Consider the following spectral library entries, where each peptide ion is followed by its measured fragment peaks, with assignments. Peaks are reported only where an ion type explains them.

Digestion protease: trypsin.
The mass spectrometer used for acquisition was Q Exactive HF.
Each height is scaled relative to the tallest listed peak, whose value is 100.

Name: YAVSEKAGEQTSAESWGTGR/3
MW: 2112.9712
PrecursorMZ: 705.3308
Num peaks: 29
131.082 6 internal-SA-CO
136.076 100 immonium Y
159.077 6 internal-SA
159.092 10 immonium W
169.098 6 internal-VS-H2O
171.113 7 internal-AV
173.092 5 internal-AE-CO
175.119 20 y1
187.108 7 internal-VS
201.087 5 internal-AE
207.113 68 a2
217.082 5 internal-SE
232.141 7 y2
235.107 65 b2
334.177 7 b3
373.183 5 y4-NH3
390.209 28 y4
416.214 5 internal-SEKA
576.291 19 y5
590.283 13 y11++
663.321 40 y6
774.357 8 y7-H2O
792.361 26 y7
863.407 18 y8
950.436 26 y9
1051.479 15 y10
1365.602 7 y13
1366.611 7 y13 M+1
1436.636 5 y14
How sure: near certain, 99%

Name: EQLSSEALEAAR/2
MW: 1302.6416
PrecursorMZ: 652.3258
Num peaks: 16
158.092 15 y1-NH3
175.119 97 y1
230.113 23 a2
240.097 100 b2-H2O
246.155 17 y2
258.108 56 b2
317.192 29 y3
353.181 19 b3-H2O
446.234 24 y4
559.315 29 y5
630.356 41 y6
759.397 24 y7
846.426 56 y8
915.456 17 y9-H2O
933.460 99 y9
1046.542 54 y10
How sure: near certain, 99%